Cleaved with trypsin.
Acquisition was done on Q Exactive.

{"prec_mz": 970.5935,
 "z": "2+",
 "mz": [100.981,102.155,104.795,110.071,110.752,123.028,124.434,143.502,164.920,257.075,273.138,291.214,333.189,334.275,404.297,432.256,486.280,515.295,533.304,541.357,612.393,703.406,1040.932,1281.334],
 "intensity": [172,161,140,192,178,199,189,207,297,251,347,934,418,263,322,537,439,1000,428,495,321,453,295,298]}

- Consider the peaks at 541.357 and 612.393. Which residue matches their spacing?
  Observed 71.036, residue mass 71.037, matched to alanine (A).

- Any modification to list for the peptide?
  Reportable modification: yes; an iTRAQ 4-plex tag on the N-terminus and an iTRAQ 4-plex tag on K16.

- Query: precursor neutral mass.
  The value is 1939.172 Da, the product of (m/z − 1.00728) and 2.

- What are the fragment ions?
  110.071: H immonium
291.214: y(1)
333.189: b(2)
404.297: y(2)
432.256: b(3)
515.295: b(4)-H2O
533.304: b(4)
541.357: y(3)
612.393: y(4)
703.406: b(6)

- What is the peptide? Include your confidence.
  1) [iTRAQ4plex]-STVTIGLVQALTAHLK[iTRAQ4plex] (0.99)

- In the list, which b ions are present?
  b2, b3, b4 and b6.

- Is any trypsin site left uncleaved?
  There are none.

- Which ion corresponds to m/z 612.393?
  For m/z 612.393, the assignment is y(4): the last 4 residues (AHLK), charge 1+.

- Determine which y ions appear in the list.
  y1, y2, y3 and y4.